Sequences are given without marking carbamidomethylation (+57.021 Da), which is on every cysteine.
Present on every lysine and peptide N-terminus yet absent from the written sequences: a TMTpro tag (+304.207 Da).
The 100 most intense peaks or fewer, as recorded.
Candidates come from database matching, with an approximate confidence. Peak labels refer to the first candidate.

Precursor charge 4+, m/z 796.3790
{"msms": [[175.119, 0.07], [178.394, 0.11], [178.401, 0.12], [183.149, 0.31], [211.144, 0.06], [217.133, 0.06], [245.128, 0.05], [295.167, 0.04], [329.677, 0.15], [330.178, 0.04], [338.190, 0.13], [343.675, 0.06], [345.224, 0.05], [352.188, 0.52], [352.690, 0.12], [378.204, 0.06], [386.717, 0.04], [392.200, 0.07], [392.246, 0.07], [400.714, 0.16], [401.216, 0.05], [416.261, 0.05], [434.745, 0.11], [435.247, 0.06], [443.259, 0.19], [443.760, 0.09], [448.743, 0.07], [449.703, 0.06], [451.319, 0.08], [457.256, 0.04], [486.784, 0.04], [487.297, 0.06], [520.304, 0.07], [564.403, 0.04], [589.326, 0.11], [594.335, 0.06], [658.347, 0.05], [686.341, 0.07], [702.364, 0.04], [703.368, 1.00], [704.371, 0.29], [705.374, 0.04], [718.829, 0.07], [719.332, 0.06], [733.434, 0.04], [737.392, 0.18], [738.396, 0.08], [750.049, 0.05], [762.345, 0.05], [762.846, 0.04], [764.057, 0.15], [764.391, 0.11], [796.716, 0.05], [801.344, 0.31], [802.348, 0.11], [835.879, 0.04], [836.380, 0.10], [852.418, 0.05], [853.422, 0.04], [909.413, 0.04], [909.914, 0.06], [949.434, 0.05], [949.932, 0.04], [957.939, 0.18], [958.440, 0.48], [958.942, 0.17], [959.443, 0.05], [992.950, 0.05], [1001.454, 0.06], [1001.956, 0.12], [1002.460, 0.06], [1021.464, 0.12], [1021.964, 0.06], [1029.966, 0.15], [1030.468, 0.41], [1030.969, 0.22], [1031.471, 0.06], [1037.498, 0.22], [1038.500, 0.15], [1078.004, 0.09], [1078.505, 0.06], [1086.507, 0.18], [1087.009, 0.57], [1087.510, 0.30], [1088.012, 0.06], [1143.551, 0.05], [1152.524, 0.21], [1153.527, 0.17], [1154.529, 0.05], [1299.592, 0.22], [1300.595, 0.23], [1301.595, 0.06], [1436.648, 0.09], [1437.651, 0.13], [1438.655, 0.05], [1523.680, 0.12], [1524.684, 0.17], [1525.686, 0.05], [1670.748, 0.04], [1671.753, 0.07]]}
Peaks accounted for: 175.119 y1 +R, 345.224 y3 +AV, 416.261 y4 +A, 487.297 y5 +A, 737.392 y7 +SY, 852.418 y8 +D, 1037.498 y10 +GQ, 1152.524 y11 +D, 1299.592 y12 +F, 1436.648 y13 +H, 718.829 y13 2+, 1523.680 y14 +S, 762.345 y14 2+, 1670.748 y15 +F, 835.879 y15 2+, 909.413 y16 2+ +F, 957.939 y17 2+ +P, 1001.454 y18 2+ +S, 1029.966 y19 2+ +G, 1086.507 y20 2+ +L, 392.246 b1 +S, 520.304 b2 +Q, 801.344 b4 +S(ph)N, 949.434 y17-NH3 2+, 992.950 y18-NH3 2+, 1078.004 y20-NH3 2+, 589.326 b3-H3PO4, 703.368 b4-H3PO4, 183.149 int. PI-CO, 211.144 int. PI, 217.133 int. PF-CO, 245.128 int. PF, 704.371 b4-H3PO4 isotope, 705.374 b4-H3PO4 2nd isotope, 719.332 y13 2+ isotope, 738.396 y7 isotope, 762.846 y14 2+ isotope, 802.348 b4 isotope, 853.422 y8 isotope, 909.914 y16 2+ isotope, 949.932 y17-NH3 2+ isotope, 1001.956 y18 2+ isotope, 1002.460 y18 2+ 2nd isotope, 1038.500 y10 isotope, 1078.505 y20-NH3 2+ isotope, 1153.527 y11 isotope, 1154.529 y11 2nd isotope, 1300.595 y12 isotope, 1301.595 y12 2nd isotope, 1437.651 y13 isotope, 1438.655 y13 2nd isotope, 1524.684 y14 isotope, 1525.686 y14 2nd isotope, 1671.753 y15 isotope
Suggested sequence: SQS(ph)NPILGSPFFSHFDGQDSYAAAVR
Confidence: firm
Modifications: phosphorylation on S3
Chemical formula: C133[13C]7H206N35[15N]2O46P
Calculated monoisotopic mass: 3181.4831 Da
Intensity explained: 53%
Protein match: Mitogen-activated protein kinase kinase kinase 20 (MAP3K20, Q9NYL2)

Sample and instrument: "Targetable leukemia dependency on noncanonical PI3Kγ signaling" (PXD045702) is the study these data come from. The sample comes from Homo sapiens. Sample details: extract: phosphopeptide enrichment (Fe-NTA). Digestion of the proteins employed trypsin. The measurements used Orbitrap Fusion Lumos as the mass spectrometer and HCD for fragmentation.